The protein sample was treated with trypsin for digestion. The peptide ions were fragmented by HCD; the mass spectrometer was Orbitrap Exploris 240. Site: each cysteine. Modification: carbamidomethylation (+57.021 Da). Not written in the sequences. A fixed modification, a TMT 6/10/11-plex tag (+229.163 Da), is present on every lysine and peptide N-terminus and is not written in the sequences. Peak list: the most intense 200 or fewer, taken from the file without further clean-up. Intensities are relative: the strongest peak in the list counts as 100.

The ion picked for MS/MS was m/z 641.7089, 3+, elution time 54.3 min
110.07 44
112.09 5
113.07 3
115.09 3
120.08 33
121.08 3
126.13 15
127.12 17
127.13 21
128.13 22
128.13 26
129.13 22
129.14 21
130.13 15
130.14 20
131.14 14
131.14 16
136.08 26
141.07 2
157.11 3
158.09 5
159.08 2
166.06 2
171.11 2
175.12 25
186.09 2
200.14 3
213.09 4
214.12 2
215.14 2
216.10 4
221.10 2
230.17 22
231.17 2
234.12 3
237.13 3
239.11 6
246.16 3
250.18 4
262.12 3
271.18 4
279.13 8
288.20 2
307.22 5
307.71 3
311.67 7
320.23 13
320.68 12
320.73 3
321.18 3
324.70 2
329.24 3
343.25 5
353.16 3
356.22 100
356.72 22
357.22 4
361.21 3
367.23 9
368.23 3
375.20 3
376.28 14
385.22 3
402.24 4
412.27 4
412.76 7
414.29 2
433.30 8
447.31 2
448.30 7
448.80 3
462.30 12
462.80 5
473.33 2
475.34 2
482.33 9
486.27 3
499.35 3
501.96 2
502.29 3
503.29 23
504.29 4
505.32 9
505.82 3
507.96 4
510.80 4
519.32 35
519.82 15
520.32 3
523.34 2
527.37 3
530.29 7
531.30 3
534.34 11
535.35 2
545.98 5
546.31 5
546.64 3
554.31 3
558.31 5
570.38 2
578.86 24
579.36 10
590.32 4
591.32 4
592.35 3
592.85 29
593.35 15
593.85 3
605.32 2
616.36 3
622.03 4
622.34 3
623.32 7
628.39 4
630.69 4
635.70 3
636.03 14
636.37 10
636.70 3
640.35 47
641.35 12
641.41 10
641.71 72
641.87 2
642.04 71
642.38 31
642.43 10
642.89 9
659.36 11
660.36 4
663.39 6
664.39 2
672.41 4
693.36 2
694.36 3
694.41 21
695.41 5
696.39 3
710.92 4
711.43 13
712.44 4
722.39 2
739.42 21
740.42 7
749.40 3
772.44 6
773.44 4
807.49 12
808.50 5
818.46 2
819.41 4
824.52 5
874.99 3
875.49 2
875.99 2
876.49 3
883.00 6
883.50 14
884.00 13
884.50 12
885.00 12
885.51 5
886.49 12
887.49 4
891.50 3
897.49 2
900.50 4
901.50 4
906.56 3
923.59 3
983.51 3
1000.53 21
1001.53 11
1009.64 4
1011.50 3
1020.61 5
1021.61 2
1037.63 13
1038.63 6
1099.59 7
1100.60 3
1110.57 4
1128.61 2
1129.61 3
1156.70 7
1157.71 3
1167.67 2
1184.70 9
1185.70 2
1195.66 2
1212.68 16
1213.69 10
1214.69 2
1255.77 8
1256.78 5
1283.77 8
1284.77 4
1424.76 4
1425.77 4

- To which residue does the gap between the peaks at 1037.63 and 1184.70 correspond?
  For a gap of 147.07, the match is phenylalanine (F), with residue mass 147.07.

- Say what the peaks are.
    110.07 Imm-H
  112.09 Imm-R-NH3
  120.08 Imm-F
  121.08 Imm-F isotope
  126.13 tag reporter
  127.12 tag reporter
  127.13 tag reporter
  128.13 tag reporter
  128.13 tag reporter
  129.13 tag reporter
  129.14 tag reporter
  130.13 tag reporter
  130.14 tag reporter
  131.14 tag reporter
  131.14 tag reporter
  157.11 y1-H2O
  158.09 y1-NH3
  175.12 y1
  213.09 int(PD)
  214.12 int(VN)
  216.10 int(TN)
  221.10 int(HT-H2O)
  230.17 cleaved tag
  231.17 cleaved tag isotope
  234.12 int(NF-CO)
  237.13 int(VH)
  239.11 int(HT)
  250.18 b2 2+
  262.12 int(NF)
  271.18 y2-NH3
  288.20 y2
  311.67 y5-H2O 2+
  320.68 y5 2+
  321.18 y5 2+ isotope
  343.25 b1
  353.16 int(HTN)
  356.22 b4 2+
  356.72 b4 2+ isotope
  357.22 b4 2+ 2nd isotope
  361.21 y6-H2O 2+
  385.22 y3-NH3
  402.24 y3
  412.76 b5 2+
  462.30 b6 2+
  462.80 b6 2+ isotope
  482.33 b2-NH3
  486.27 y4-NH3
  499.35 b2
  503.29 y4
  504.29 y4 isotope
  510.80 b7-NH3 2+
  519.32 b7 2+
  519.82 b7 2+ isotope
  520.32 b7 2+ 2nd isotope
  592.85 b8 2+
  593.35 b8 2+ isotope
  593.85 b8 2+ 2nd isotope
  622.34 y5-H2O
  623.32 y5-NH3
  635.70 prec-H2O 3+
  636.03 prec-NH3 3+
  636.37 prec-NH3 3+ isotope
  636.70 prec-NH3 3+ 2nd isotope
  641.71 prec 3+
  642.04 prec 3+ isotope
  642.38 prec 3+ 2nd isotope
  694.41 b4-NH3
  695.41 b4-NH3 isotope
  710.92 b10 2+
  711.43 b4
  712.44 b4 isotope
  722.39 y6-NH3
  739.42 y6
  740.42 y6 isotope
  807.49 b5-NH3
  808.50 b5-NH3 isotope
  818.46 b12 2+
  824.52 b5
  886.49 y7
  887.49 y7 isotope
  906.56 b6-NH3
  923.59 b6
  983.51 y8-NH3
  1000.53 y8
  1001.53 y8 isotope
  1009.64 a7
  1020.61 b7-NH3
  1021.61 b7-NH3 isotope
  1037.63 b7
  1038.63 b7 isotope
  1099.59 y9
  1100.60 y9 isotope
  1156.70 a8
  1157.71 a8 isotope
  1167.67 b8-NH3
  1184.70 b8
  1185.70 b8 isotope
  1195.66 y10-NH3
  1212.68 y10
  1213.69 y10 isotope
  1214.69 y10 2nd isotope
  1255.77 a9
  1256.78 a9 isotope
  1283.77 b9
  1284.77 b9 isotope
  1424.76 y12
  1425.77 y12 isotope

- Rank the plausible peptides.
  {"IRPDIVNFVHTNLR": "very strong"}